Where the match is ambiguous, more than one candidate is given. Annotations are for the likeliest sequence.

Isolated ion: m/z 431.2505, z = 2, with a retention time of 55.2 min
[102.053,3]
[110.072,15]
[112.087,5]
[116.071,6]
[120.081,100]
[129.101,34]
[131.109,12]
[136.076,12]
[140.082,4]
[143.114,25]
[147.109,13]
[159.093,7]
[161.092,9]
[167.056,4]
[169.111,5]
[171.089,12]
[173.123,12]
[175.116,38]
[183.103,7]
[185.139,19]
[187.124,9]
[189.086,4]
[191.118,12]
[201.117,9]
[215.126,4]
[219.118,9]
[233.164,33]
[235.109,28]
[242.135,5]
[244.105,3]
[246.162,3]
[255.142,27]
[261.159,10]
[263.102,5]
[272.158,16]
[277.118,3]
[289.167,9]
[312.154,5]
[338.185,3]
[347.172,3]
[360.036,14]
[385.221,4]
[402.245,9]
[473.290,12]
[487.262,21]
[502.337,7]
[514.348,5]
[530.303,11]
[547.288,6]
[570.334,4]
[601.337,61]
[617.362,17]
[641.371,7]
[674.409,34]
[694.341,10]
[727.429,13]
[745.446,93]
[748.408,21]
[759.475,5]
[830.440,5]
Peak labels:
| m/z | ion |
|---|---|
| 175.116 | y1 +R |
| 402.245 | y3 +IN |
| 530.303 | y4 +Q |
| 601.337 | y5 +A |
| 748.408 | y6 +F |
| 261.159 | b2 +LF |
| 385.221 | y3-NH3 |
| 233.164 | a2 |
| 347.172 | int(FAQ) |
| 112.087 | immonium R-NH3 |
| 120.081 | immonium F |
Assignment: LFAQINR
Match probability: 0.99
Modifications: none | Formula: C39H64N12O10 | Monoisotopic mass: 860.4868 Da | Matched intensity: 33% | Bond coverage: 5 of 6 | Protein match: Adenylyl cyclase-associated protein (CAP1, A0A1D5Q032) | Organism: Gallus gallus | Observed mass: 860.486 Da | Residues whose order the peaks leave open: I5-N6

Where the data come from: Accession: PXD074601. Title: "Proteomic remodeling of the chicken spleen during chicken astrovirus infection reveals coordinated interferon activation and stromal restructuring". The analysed material came from Gallus gallus. The sample: strain: specific-pathogen-free White Leghorn; material: spleen; time: 4 days post-infection. The proteins had been digested by trypsin. Tandem mass spectra were obtained on Q Exactive.